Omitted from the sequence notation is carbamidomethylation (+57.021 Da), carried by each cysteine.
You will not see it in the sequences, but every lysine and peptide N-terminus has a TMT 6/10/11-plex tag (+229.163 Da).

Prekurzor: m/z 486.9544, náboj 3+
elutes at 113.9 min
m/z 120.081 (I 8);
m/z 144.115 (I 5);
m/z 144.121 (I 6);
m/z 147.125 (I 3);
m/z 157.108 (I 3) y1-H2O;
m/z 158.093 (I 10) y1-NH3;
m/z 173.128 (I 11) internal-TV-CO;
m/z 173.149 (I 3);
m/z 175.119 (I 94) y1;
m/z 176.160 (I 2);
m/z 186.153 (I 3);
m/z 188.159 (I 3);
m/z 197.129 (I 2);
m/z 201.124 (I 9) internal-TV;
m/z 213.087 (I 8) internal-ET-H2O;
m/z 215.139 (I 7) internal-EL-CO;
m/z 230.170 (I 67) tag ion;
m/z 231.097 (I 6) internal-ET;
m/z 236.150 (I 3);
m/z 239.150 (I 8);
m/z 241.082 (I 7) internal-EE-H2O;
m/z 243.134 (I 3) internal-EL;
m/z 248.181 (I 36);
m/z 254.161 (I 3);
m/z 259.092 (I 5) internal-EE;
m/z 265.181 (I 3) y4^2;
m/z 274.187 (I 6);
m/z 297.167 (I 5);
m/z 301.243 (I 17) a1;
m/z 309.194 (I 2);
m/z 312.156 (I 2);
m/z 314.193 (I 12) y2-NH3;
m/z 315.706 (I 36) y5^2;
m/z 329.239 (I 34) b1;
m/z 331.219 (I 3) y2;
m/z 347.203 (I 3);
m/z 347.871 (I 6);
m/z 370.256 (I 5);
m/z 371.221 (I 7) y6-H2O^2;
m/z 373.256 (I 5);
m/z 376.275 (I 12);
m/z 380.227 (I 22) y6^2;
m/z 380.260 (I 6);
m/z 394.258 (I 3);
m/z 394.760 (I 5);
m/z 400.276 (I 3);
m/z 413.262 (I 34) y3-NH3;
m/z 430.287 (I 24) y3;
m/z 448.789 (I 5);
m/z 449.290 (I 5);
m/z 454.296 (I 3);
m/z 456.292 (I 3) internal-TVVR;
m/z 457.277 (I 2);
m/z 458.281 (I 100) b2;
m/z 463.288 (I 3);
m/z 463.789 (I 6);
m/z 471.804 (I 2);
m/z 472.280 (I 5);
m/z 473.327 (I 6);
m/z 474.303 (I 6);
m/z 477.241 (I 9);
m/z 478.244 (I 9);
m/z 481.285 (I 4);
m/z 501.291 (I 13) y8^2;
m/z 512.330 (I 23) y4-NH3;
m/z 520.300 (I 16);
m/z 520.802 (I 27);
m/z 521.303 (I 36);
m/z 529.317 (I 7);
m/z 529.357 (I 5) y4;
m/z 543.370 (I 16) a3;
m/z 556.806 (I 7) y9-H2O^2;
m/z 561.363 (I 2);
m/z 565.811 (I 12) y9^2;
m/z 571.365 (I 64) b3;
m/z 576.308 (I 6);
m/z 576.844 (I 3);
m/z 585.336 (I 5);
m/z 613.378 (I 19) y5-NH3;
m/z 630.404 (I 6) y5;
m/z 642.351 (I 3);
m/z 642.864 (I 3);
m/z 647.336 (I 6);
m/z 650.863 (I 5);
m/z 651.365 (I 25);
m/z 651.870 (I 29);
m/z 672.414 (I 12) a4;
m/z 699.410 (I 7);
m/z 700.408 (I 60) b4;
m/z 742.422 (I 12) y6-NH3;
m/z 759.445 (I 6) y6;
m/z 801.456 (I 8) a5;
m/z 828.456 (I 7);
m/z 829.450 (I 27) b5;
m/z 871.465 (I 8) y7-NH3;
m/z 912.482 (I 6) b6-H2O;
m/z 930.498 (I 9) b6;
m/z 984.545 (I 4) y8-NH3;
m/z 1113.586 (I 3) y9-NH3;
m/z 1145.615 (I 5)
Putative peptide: VELEETVVRR 99%
Elemental formula: C60[13C]4H112N17[15N]O20; Calculated monoisotopic mass: 1457.8405 Da; Precursor mass error: +0.6 ppm; Matched intensity: 67%; Protein match: Voltage-gated chloride channel TMC4 (TMC4, Q7Z404); Location: 322-331; Organism: Homo sapiens; Order not shown by the fragments: none

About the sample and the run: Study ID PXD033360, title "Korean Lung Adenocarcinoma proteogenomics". The origin of the sample is Homo sapiens. Sample details: material: lung tissue; clinical group: never-smoker lung adenocarcinoma without EGFR or ALK alteration; extract: tryptic peptides, high-pH reversed-phase fraction, global proteome; fraction: 1. enzyme=trypsin. Instrument and fragmentation method: Q Exactive, HCD.